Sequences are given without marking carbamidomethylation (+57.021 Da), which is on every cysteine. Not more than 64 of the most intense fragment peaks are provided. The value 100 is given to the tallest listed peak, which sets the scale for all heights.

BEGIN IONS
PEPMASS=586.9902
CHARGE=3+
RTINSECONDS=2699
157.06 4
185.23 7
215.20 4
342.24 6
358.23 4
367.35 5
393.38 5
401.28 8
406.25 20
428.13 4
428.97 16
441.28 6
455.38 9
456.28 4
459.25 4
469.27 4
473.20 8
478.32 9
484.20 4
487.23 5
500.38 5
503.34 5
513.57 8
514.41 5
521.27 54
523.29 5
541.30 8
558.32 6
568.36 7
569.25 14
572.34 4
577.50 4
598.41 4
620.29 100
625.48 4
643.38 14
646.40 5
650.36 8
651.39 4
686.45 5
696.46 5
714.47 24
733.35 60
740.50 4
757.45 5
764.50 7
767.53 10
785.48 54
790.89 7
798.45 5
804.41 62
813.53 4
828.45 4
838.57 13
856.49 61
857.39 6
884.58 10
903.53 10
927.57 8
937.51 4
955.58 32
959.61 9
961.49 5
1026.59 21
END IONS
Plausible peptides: {"APLFTLAAAVAIVDACR": "98%"}
Modifications: only the fixed ones; Error: -0.6 ppm; Intensity explained: 71%; Precursor neutral mass: 1757.949 Da
Assignments: 406.25 [y3 +ACR], 521.27 [y4 +D], 620.29 [y5 +V], 733.35 [y6 +I], 804.41 [y7 +A], 903.53 [y8 +V], 523.29 [y10++ +AA], 643.38 [b6], 714.47 [b7 +A], 785.48 [b8 +A], 393.38 [b8++], 856.49 [b9 +A], 428.97 [b9++], 955.58 [b10 +V], 478.32 [b10++], 1026.59 [b11 +A], 696.46 [b7-H2O], 767.53 [b8-H2O], 838.57 [b9-H2O], 937.51 [b10-H2O], 401.28 [a4], 686.45 [a7], 857.39 [b9 isotope]

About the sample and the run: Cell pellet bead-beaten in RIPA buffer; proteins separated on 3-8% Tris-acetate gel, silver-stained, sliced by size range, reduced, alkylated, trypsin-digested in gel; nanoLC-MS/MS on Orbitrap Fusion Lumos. Conditions of this sample: run type: fraction series; organism: Candidatus Nanohaloarchaeum antarcticus with Halorubrum lacusprofundi (enrichment co-culture); material: cells (whole cell protein extract); extract: SDS-PAGE gel slice, in-gel trypsin digest; fraction: gel slice below 52 kDa. Cleavage enzyme: trypsin. Instrument: Orbitrap Fusion Lumos. MS2 resolution: low (0.5 m/z tolerance).